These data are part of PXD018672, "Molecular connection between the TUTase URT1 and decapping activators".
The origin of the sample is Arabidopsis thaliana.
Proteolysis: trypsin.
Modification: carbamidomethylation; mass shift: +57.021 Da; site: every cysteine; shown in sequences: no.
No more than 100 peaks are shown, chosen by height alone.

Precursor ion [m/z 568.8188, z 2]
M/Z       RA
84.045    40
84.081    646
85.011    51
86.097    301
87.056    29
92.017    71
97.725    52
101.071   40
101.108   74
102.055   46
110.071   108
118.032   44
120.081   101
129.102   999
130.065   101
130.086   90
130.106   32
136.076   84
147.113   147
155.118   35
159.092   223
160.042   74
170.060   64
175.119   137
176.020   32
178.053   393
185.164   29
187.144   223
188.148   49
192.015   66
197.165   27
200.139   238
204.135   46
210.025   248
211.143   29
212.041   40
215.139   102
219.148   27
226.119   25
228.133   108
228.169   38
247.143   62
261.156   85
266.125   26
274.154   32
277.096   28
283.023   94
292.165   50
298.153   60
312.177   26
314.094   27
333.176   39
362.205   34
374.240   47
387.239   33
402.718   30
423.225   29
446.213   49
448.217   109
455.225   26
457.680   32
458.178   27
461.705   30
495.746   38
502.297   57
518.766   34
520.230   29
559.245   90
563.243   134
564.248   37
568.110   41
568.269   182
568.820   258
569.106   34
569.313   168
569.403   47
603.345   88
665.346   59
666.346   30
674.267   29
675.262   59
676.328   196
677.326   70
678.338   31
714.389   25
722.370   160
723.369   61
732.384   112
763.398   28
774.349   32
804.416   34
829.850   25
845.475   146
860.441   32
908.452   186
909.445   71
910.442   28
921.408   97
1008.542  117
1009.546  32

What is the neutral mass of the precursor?
The neutral mass is 1135.623 Da, from (m/z − 1.00728) × 2.

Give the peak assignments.
147.11 y1 +K; 204.14 y2 +G; 261.16 y3 +G; 374.24 y4 +L; 502.30 y6 +GA; 603.35 y7 +T; 732.38 y8 +E; 845.48 y9 +I; 1008.54 y10 +Y; 292.17 b2 +KY; 763.40 b7; 129.10 y1-H2O; 130.09 y1-NH3; 714.39 y8-H2O; 274.15 b2-H2O; 387.24 b3-H2O; 101.11 a1; 568.82 parent++; 84.05 Imm-E-H2O; 84.08 Imm-K-NH3; 86.10 Imm-L/I; 102.06 Imm-E; 136.08 Imm-Y; 130.11 y1-H2O iso1; 1009.55 y10 iso1

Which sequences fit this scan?
KYIETGALGGK (almost certain, 99%)

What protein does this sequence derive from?
Pyrophosphate-energized membrane proton pump 2 (AVPL1, Q56ZN6), residues 747 to 757 (other genes whose proteins hold it: 4).